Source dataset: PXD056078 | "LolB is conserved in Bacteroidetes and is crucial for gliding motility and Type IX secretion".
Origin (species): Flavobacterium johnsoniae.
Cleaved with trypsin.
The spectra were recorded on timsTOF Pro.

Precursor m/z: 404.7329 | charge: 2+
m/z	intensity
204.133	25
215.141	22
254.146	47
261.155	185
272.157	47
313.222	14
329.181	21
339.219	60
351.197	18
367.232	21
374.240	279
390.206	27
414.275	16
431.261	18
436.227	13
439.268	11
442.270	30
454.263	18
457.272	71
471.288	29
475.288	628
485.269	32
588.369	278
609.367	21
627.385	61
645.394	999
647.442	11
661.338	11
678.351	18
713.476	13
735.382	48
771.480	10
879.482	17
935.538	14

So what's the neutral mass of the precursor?
From (m/z − 1.00728) × 2 we get 807.451 Da.

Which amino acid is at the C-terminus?
It is lysine (K).

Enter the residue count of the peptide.
It contains 8 residues.

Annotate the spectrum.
{"204.133": "y2", "261.155": "y3", "374.240": "y4", "475.288": "y5", "588.369": "y6", "645.394": "y7", "457.272": "y5-18", "627.385": "y7-18", "215.141": "IT internal", "329.181": "TLGG internal"}

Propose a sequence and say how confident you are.
YGITLGGK, 0.99

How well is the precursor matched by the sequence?
The error is +2.7 ppm, given a calculated m/z of 404.7318.

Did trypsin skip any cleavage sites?
The peptide contains none.